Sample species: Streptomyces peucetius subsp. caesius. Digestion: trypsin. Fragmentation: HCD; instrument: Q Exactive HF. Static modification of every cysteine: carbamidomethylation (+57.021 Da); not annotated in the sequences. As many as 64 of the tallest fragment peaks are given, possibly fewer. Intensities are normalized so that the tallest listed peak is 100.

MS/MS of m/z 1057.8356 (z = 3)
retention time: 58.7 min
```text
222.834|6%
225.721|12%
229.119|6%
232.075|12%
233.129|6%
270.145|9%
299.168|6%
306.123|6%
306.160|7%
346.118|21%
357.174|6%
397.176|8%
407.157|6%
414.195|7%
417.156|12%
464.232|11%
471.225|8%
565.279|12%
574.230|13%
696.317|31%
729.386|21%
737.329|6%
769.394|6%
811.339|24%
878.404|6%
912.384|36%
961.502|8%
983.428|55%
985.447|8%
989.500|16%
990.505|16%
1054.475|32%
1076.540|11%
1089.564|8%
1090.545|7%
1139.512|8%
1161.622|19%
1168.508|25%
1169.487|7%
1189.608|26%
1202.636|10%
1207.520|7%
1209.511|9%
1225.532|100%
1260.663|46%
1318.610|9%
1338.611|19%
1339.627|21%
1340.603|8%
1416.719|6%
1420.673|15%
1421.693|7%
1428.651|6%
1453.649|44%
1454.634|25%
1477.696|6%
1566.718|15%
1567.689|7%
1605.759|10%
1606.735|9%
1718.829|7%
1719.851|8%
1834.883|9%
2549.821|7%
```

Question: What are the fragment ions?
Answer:
| m/z | ion |
|---|---|
| 229.119 | LD internal |
| 232.075 | AC internal |
| 270.145 | b(3)-18 |
| 299.168 | GQI internal |
| 306.160 | y(2) |
| 346.118 | CGQ internal |
| 357.174 | QID internal |
| 397.176 | y(7)-18^2+ |
| 414.195 | GQID internal |
| 417.156 | ACGQ internal |
| 464.232 | y(4) |
| 565.279 | y(5) |
| 696.317 | y(6) |
| 729.386 | b(7) |
| 811.339 | y(7) |
| 912.384 | y(8) |
| 961.502 | a(9) |
| 983.428 | y(9) |
| 989.500 | b(9) |
| 990.505 | b(9) 13C |
| 1054.475 | y(10) |
| 1076.540 | b(10) |
| 1161.622 | a(11) |
| 1168.508 | y(11) |
| 1189.608 | b(11) |
| 1207.520 | y(12)-18 |
| 1225.532 | y(12) |
| 1260.663 | b(12) |
| 1338.611 | y(13) |
| 1420.673 | b(13) |
| 1453.649 | y(14) |
| 1477.696 | b(14) |
| 1566.718 | y(15) |
| 1605.759 | b(15) |
| 1718.829 | b(16) |

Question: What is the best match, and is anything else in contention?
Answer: SLSLDGRPYSIACGQIDIGNAATDMTSAMR (prob. 0.99)

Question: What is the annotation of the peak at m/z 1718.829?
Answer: What appears at m/z 1718.829 is b(16), namely the first 16 residues (SLSLDGRPYSIACGQI), charge 1+.

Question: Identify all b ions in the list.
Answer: b7, b9, b10, b11, b12, b13, b14, b15 and b16.